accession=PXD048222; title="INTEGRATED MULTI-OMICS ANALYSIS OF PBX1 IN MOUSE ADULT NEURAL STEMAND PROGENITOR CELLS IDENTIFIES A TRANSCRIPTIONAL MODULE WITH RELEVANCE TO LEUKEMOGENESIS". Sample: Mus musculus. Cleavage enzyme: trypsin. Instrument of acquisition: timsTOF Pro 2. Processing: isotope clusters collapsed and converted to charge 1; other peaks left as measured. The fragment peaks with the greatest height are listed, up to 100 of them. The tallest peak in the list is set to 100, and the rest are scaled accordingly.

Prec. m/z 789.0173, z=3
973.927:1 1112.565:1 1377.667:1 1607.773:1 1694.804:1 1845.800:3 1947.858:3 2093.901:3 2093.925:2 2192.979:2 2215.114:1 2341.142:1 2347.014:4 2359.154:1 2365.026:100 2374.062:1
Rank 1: GDVFTC[Trioxidation]SVMHEALHNHYTQK
Match confidence: tentative
Lower-ranked matches: nothing close
Fragment matches: y(11) at 1377.667 | y(13) at 1607.773 | y(14) at 1694.804 | y(15) at 1845.800 | y(16)²⁺ at 973.927 | y(17) at 2093.925 | y(18) at 2192.979 | parent at 2365.026